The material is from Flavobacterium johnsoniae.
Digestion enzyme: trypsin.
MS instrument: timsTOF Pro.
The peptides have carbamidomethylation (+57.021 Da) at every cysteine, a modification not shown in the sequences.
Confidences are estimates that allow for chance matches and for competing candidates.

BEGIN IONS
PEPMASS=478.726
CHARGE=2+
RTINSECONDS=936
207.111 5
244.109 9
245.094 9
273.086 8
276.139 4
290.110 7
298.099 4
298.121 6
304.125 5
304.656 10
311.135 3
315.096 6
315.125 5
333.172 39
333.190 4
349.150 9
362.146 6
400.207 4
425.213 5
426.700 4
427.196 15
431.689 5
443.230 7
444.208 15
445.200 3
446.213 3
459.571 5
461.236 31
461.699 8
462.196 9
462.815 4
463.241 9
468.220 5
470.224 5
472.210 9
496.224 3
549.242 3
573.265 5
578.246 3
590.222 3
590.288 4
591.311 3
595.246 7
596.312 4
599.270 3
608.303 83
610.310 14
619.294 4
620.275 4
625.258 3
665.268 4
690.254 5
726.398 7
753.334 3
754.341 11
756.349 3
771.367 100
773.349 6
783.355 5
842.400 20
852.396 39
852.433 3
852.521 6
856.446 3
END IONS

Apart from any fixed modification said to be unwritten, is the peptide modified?
No, nothing to report.

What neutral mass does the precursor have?
955.437 Da, which is the difference m/z − 1.00728 multiplied by 2.

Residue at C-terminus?
Lysine, symbol K.

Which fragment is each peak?
y5(2+) 304.66; b3 349.15; y4-H2O 443.23; y4-NH3 444.21; y4 461.24; internal FQGE 462.20; a4 468.22; b4 496.22; y5-H2O 590.29; y5 608.30; y6-NH3 754.34; y6 771.37; y7 842.40

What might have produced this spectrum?
NAYFQGEK (0.99)

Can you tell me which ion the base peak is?
The ion observed at m/z 771.367 is y6. It represents the last 6 residues (YFQGEK), charge 1+.

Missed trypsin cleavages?
Zero.